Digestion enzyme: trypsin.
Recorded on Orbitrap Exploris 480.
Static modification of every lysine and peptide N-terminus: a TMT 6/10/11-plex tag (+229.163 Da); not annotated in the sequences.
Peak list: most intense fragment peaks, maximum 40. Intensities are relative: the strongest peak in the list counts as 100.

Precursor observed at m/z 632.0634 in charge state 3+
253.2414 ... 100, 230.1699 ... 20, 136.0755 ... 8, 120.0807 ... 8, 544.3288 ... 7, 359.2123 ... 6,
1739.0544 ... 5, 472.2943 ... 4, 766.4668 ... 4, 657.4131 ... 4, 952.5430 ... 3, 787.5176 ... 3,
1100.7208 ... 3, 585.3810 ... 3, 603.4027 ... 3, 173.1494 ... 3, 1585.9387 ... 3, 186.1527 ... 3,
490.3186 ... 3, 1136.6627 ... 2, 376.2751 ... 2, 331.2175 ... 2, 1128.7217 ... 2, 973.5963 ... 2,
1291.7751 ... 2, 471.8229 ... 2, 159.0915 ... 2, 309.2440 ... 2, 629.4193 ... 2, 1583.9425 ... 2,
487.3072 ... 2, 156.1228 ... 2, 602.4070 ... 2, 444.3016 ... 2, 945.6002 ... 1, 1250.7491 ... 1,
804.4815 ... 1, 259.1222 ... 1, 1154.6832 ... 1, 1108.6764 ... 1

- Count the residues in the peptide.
  Length: 9 residues.

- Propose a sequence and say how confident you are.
  1. EILKWYLNK | 99%

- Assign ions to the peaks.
  136.0755 [Y immonium], 159.0915 [W immonium], 230.1699 [whole tag], 331.2175 [a1], 359.2123 [b1], 376.2751 [y1], 444.3016 [a2], 471.8229 [b4^2+], 472.2943 [b2], 490.3186 [y2], 585.3810 [b3], 603.4027 [y3], 766.4668 [y4], 952.5430 [y5], 1100.7208 [a5], 1128.7217 [b5], 1291.7751 [b6]

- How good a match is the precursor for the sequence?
  Expected m/z 632.0638; deviation -0.7 ppm.

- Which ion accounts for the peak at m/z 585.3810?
  The signal at m/z 585.3810 corresponds to b3, namely the first 3 residues (EIL), charge 1+.

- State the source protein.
  ATP-dependent zinc metalloprotease YME1L1 (YME1L1, Q96TA2), residues 514 to 522.

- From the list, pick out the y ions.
  y1, y2, y3, y4 and y5.